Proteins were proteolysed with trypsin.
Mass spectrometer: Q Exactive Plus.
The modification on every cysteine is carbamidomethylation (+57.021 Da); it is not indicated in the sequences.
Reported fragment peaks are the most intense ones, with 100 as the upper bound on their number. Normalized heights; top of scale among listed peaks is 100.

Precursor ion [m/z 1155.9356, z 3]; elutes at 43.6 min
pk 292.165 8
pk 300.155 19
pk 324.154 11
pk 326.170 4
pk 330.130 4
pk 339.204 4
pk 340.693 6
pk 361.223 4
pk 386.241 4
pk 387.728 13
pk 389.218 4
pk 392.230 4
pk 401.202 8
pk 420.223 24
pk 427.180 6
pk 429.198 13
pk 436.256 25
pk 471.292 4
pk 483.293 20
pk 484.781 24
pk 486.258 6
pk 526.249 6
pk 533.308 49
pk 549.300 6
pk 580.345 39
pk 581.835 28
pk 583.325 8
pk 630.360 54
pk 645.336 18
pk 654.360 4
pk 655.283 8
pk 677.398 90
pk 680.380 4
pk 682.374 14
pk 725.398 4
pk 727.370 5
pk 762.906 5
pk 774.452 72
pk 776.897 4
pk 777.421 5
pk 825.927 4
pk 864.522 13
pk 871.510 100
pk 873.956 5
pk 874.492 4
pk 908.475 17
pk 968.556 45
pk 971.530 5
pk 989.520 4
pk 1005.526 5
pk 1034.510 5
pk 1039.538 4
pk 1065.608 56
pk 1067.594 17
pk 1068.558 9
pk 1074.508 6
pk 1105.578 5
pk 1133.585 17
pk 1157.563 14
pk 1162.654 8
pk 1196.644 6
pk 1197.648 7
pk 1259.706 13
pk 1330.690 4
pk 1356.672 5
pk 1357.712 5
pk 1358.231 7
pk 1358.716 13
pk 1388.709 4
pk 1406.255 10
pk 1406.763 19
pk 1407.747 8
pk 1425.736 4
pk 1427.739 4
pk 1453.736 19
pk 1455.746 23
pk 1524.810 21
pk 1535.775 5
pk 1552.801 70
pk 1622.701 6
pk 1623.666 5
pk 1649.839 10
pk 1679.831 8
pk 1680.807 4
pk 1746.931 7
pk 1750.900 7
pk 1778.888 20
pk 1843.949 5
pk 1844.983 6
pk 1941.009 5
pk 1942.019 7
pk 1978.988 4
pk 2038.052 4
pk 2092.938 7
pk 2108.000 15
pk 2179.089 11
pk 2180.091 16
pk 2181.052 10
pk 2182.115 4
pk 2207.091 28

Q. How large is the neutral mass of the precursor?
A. Result 3464.785 Da; calc: (m/z − 1.00728) × 3.

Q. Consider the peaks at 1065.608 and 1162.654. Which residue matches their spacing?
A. The step is 97.046; proline (P) has residue mass 97.053 and matches it.

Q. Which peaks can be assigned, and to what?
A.
  386.241 y4+
  483.293 y5+ +P
  580.345 y6+ +P
  677.398 y7+ +P
  339.204 y7++
  774.452 y8+ +P
  387.728 y8++
  871.510 y9+ +P
  436.256 y9++
  968.556 y10+ +P
  484.781 y10++
  1065.608 y11+ +P
  533.308 y11++
  1162.654 y12+ +P
  581.835 y12++
  1259.706 y13+ +P
  630.360 y13++
  1196.644 y23++
  1406.255 y27++
  300.155 b3+ +VEA
  429.198 b4+ +E
  526.249 b5+ +P
  1074.508 b10+
  1978.988 b18+
  2108.000 b19+ +E
  2207.091 b20+ +V
  401.202 a4+
  2179.089 a20+
  292.165 internal-PPP
  324.154 internal-PEP
  326.170 internal-EPV
  330.130 internal-EAE
  389.218 internal-PPPP
  420.223 internal-PPPQ
  427.180 internal-EAEP
  486.258 internal-VKEE
  583.325 internal-PPPPPP
  645.336 internal-PPPQPQ
  682.374 internal-PVKEEV
  1406.763 y27++ iso1
  2180.091 a20+ iso1

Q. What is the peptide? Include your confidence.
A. VEAEPEPPPQPQPEPVKEEVPPPPPPPPPPAAK - confident, 99%

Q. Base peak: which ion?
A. The ion y9+ gives the peak at m/z 871.510; it corresponds to the last 9 residues (PPPPPPAAK), charge 1+.

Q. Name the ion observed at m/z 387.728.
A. The peak at m/z 387.728 comes from y8++, that is, the last 8 residues (PPPPPAAK), charge 2+.